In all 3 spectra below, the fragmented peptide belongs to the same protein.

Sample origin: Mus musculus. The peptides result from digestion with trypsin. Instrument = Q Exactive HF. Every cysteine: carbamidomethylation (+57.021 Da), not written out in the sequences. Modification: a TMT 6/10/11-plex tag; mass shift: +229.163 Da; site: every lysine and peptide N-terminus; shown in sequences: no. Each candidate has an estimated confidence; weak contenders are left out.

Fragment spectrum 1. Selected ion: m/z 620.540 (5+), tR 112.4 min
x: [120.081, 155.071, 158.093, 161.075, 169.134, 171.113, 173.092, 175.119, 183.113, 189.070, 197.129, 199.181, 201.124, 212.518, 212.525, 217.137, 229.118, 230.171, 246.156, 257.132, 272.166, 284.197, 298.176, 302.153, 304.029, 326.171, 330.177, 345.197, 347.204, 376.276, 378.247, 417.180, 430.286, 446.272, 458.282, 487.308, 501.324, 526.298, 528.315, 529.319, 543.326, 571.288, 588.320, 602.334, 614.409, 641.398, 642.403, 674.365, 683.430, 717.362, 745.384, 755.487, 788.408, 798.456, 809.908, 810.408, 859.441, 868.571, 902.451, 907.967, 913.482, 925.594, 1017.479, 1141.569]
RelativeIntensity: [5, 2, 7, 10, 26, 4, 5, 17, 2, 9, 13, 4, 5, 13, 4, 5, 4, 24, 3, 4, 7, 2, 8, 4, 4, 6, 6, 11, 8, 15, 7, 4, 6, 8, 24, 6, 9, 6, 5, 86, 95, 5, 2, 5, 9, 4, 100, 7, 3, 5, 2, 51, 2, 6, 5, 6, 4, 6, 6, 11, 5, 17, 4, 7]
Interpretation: DLAILLGMLDPVEKDDNNMPVTAR
Estimated confidence: 99%
Peak identities: 158.093: y1-NH3+, 161.075: internal-GM-CO, 169.134: internal-PV-CO, 171.113: internal-LG, 173.092: internal-TA, 175.119: y1+, 183.113: internal-VT-H2O, 189.070: internal-GM, 197.129: internal-PV, 201.124: internal-VT, 229.118: internal-LD, 230.171: tag ion, 246.156: y2+, 272.166: y5++, 284.197: internal-LLG, 298.176: internal-PVT, 302.153: internal-LGM, 326.171: internal-LDP, 330.177: y3-NH3+, 345.197: b1+, 347.204: y3+, 417.180: internal-GMLD, 430.286: a2+, 446.272: y4+, 458.282: b2+, 487.308: internal-EK, 501.324: a3+, 526.298: y5-NH3+, 529.319: b3+, 543.326: y5+, 588.320: internal-KDD, 602.334: internal-EKD, 614.409: a4+, 642.403: b4+, 674.365: y6+, 683.430: internal-PVEK, 717.362: internal-EKDD, 745.384: y11++, 755.487: b5+, 788.408: y7+, 798.456: internal-PVEKD, 809.908: y12++, 810.408: y12++ M+1, 859.441: y13++, 868.571: b6+, 902.451: y8+, 907.967: y14++, 913.482: internal-PVEKDD, 925.594: b7+, 1017.479: y9+

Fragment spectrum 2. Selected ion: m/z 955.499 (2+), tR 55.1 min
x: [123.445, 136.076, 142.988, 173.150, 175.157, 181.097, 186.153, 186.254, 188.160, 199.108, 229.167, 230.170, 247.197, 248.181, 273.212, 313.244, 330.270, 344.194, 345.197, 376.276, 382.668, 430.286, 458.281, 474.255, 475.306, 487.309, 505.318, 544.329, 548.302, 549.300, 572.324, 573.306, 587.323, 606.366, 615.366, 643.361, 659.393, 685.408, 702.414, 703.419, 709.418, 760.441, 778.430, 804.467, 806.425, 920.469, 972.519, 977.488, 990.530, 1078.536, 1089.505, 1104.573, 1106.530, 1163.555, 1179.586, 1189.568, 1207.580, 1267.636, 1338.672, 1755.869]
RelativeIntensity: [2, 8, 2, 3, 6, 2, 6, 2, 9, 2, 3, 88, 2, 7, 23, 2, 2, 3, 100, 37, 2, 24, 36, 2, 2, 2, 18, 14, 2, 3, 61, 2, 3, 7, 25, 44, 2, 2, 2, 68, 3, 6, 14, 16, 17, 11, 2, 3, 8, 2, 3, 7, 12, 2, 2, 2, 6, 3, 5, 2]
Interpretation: DINAYNGETPTEK
Estimated confidence: 99%
Peak identities: 136.076: Y immonium, 181.097: internal-TP-H2O, 199.108: internal-TP, 230.170: tag ion, 345.197: b1+, 376.276: y1+, 430.286: a2+, 458.281: b2+, 487.309: y2-H2O+, 505.318: y2+, 544.329: a3+, 572.324: b3+, 606.366: y3+, 615.366: a4+, 643.361: b4+, 685.408: y4-H2O+, 703.419: y4+, 778.430: a5+, 804.467: y5+, 806.425: b5+, 920.469: b6+, 972.519: y7-H2O+, 977.488: b7+, 990.530: y7+, 1078.536: a8+, 1089.505: b8-NH3+, 1104.573: y8+, 1106.530: b8+, 1179.586: a9+, 1189.568: b9-H2O+, 1207.580: b9+, 1267.636: y9+, 1338.672: y10+

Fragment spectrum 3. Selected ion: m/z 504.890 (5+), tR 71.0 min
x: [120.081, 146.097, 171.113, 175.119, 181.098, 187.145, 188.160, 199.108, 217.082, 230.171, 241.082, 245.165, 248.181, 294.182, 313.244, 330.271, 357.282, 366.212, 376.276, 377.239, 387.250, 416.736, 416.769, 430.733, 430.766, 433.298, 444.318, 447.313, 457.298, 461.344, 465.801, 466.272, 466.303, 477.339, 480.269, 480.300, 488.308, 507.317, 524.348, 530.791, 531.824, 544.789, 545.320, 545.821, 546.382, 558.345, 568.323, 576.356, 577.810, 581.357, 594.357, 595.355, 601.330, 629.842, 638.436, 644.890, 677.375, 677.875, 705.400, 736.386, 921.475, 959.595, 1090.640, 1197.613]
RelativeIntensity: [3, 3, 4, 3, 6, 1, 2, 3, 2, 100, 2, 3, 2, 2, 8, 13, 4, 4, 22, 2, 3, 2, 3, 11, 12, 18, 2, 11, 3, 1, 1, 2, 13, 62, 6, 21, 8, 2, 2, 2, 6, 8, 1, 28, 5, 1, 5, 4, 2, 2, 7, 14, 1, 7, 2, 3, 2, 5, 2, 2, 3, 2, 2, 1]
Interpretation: KGESVMVVPTLSEEEAK
Estimated confidence: 99%
Peak identities: 230.171: tag ion, 376.276: y1+, 387.250: b3++, 430.766: b4++, 447.313: y2+, 480.300: b5++, 545.821: b6++, 558.345: y3-H2O+, 576.356: y3+, 595.355: b7++, 644.890: b8++, 705.400: y4+, 921.475: y6+, 959.595: b5+, 1090.640: b6+

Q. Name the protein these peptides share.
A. Peroxiredoxin-6 (Prdx6, O08709).

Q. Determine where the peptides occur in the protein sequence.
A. DINAYNGETPTEK (85-97), DLAILLGMLDPVEKDDNNMPVTAR (109-132), KGESVMVVPTLSEEEAK (183-199).

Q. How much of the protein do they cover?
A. That is 54 of 224 residues, so 24%.